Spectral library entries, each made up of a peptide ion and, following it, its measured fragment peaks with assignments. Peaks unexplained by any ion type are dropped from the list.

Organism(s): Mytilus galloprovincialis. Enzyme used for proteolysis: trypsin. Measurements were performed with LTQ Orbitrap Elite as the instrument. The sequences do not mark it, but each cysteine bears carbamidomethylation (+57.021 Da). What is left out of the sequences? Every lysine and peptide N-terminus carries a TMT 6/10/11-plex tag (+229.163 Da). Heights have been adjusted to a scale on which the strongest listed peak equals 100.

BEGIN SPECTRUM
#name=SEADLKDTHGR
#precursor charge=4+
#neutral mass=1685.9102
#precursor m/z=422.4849
|m/e|I(rel) [%]|ion|
|---:|---:|---:|
|102.0546|5|E immonium|
|110.0709|31|H immonium|
|112.0867|2|R-NH3 immonium|
|158.0923|5|y1-NH3+|
|175.1187|17|y1+|
|230.1702|100|intact tag|
|232.1404|38|y2+|
|289.2067|8|a1+|
|317.2019|21|b1+|
|352.1725|10|y3-NH3+|
|369.1991|53|y3+|
|418.2499|17|a2+|
|428.2325|2|b2-H2O+|
|446.2448|47|b2+|
|452.2360|2|y4-H2O+|
|453.2192|4|y4-NH3+|
|462.7653|2|y6-H2O++|
|470.2468|32|y4+|
|489.2875|8|a3+|
|499.2717|2|b3-H2O+|
|517.2811|25|b3+|
|567.2637|2|y5-H2O+|
|568.2467|3|y5-NH3+|
|574.3408|3|int(KDT)|
|585.2742|18|y5+|
|586.3746|17|int(DLK)|
|614.3007|4|b4-H2O+|
|632.3090|78|b4+|
|701.4008|2|int(DLKD)|
|942.5292|18|y6+|
|1055.6151|8|y7+|
|1074.6558|3|a6+|
|1102.6484|6|b6+|
|1170.6438|7|y8+|
|1217.6753|13|b7+|
END SPECTRUM
ID confidence: firm, 99%